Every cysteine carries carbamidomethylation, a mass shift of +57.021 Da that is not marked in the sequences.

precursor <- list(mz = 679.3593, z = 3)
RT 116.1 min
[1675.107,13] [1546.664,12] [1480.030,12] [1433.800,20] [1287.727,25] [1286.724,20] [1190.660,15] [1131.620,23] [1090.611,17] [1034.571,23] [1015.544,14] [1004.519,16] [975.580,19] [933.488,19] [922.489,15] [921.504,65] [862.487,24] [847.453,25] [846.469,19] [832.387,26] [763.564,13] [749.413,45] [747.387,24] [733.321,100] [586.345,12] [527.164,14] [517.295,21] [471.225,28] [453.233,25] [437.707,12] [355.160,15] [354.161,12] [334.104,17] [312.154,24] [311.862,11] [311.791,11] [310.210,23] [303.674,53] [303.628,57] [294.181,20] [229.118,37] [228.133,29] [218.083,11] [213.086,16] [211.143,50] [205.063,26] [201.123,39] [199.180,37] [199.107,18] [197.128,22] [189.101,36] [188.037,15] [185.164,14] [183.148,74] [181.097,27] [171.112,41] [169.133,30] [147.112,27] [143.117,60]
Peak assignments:
147.112	y1 +K
586.345	y4 +RPW
749.413	y5 +Y
862.487	y6 +I
975.580	y7 +L
1090.611	y8 +D
1286.724	y10 +PV
1433.800	y11 +F
933.488	y15(2+)
171.112	b2 +GL
228.133	b3 +G
143.117	a2
312.154	PVD internal
334.104	GM[Oxidation]E internal
1287.727	y10 iso1
Suggested sequence: GLGM[Oxidation]EVFPVDLIYRPWK [99%]
Formula: C97H146N22O24S; Calculated mass: 2035.0601 Da; Precursor mass error: -2.0 ppm; Matched intensity: 25%; Backbone bonds with an ion: 10 of 16; Source protein: CCR4-NOT transcription complex subunit 1 (CNOT1, A5YKK6); Species: Homo sapiens; Precursor neutral mass: 2035.056 Da; Residues whose order the peaks leave open: G1-L2, M4-V6, P8-V9, R14-W16

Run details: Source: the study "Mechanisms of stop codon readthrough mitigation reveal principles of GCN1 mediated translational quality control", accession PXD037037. The study's record names Caenorhabditis elegans and Homo sapiens. The proteins were cleaved with trypsin. MS2 spectra: HCD, acquired on Q Exactive HF.